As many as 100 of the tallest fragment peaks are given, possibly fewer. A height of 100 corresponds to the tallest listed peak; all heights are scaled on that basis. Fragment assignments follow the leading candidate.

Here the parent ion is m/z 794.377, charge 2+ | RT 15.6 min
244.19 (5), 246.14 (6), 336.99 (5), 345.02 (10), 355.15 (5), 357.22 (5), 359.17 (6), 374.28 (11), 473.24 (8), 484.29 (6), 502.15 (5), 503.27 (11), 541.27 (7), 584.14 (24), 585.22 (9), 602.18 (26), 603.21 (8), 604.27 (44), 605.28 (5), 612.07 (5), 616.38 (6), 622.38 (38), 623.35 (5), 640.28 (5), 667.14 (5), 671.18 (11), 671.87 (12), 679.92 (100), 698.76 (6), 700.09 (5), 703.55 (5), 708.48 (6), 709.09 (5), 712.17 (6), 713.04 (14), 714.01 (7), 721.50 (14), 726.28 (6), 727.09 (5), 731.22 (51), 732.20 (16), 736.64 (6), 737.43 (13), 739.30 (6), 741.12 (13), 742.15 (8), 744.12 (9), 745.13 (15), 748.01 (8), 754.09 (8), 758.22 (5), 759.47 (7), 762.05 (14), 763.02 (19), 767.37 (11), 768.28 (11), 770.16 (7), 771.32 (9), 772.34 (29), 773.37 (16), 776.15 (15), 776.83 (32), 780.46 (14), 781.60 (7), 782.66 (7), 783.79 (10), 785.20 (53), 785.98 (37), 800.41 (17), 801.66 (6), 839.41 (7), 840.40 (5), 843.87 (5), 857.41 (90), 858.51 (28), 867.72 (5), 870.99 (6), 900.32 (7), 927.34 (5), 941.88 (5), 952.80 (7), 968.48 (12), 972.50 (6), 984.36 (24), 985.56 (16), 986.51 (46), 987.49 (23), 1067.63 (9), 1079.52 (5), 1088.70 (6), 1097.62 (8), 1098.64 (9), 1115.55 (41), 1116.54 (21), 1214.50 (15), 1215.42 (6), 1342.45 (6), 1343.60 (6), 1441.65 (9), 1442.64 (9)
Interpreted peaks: y2 246.14; y3 374.28; y4 503.27; y5 604.27; y7 800.41; y8 857.41; y9 986.51; y10 1115.55; y11(2+) 622.38; y12(2+) 679.92; y13(2+) 737.43; b3 345.02; b4 473.24; b5 602.18; b6 731.22; b9 984.36; b11 1214.50; b12 1342.45; b12(2+) 671.87; b13 1441.65; b13(2+) 721.50; y3-NH3 357.22; y8-H2O 839.41; y9-H2O 968.48; b5-H2O 584.14; b7-H2O 770.16; b7-NH3 771.32; parent-H2O(2+) 785.20; b5 M+1 603.21; y5 M+1 605.28; b6 M+1 732.20; y8 M+1 858.51; y9 M+1 987.49; y10 M+1 1116.54; b11 M+1 1215.42; b12 M+1 1343.60; b13 M+1 1442.64
Putative IDs:
1. (+57.02)-GDDKEEGPVTEQVK [85%]
Matched intensity: 59%
Precursor neutral mass: 1586.739 Da

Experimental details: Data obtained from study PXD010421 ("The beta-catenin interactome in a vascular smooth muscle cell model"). The sample was taken from Rattus norvegicus. Affinity purification of beta-catenin from rat aortic vascular smooth muscle cells (A10) followed by LC-MS/MS to identify novel beta-catenin interacting proteins. Anti-beta-catenin immunoprecipitates were compared with pre-immune rabbit serum negative control pull-downs from separate biological replicates. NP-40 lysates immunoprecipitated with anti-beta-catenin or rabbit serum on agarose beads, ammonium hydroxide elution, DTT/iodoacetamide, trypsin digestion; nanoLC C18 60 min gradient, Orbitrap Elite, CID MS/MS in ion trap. Recorded for this sample: strain: A10 (ATCC CRL-1476); material: aortic vascular smooth muscle cells; medium: high glucose DMEM with 10% fetal bovine serum; treatment: rabbit serum control pull-down; extract: immunoprecipitate eluate. The sample was digested using trypsin. Precursors were fragmented using CID; instrument: LTQ Orbitrap Elite. Low-resolution MS/MS; allow 0.5 m/z on fragment masses.